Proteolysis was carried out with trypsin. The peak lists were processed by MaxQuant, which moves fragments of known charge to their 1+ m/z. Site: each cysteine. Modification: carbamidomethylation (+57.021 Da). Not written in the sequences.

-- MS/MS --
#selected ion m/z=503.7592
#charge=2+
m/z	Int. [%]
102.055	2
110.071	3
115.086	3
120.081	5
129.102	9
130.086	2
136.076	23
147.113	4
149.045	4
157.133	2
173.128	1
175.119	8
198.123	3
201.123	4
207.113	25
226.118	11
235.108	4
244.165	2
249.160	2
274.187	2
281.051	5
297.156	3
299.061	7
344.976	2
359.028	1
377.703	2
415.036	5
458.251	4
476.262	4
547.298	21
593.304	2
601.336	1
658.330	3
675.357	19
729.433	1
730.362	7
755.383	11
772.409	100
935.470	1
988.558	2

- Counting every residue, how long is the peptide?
  8 residues.

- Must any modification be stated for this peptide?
  Yes. To be listed: oxidation on W6.

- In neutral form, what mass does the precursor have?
  Subtract 1.00728 from the m/z and multiply the result by 2: 1005.504 Da.

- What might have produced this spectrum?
  AYPQAW(+15.99)VR (confidence 90%)

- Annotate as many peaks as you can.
  136.08 -> imm Y; 175.12 -> y1; 198.12 -> PQ-CO internal; 207.11 -> a2; 226.12 -> PQ internal; 235.11 -> b2; 274.19 -> y2; 297.16 -> PQA internal; 458.25 -> y3-H2O; 476.26 -> y3; 547.30 -> y4; 658.33 -> y5-NH3; 675.36 -> y5; 755.38 -> y6-NH3; 772.41 -> y6; 935.47 -> y7

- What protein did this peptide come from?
  Ribulose bisphosphate carboxylase small subunit (Q8SAQ3), residues 52 to 59.

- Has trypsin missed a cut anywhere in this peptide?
  Zero.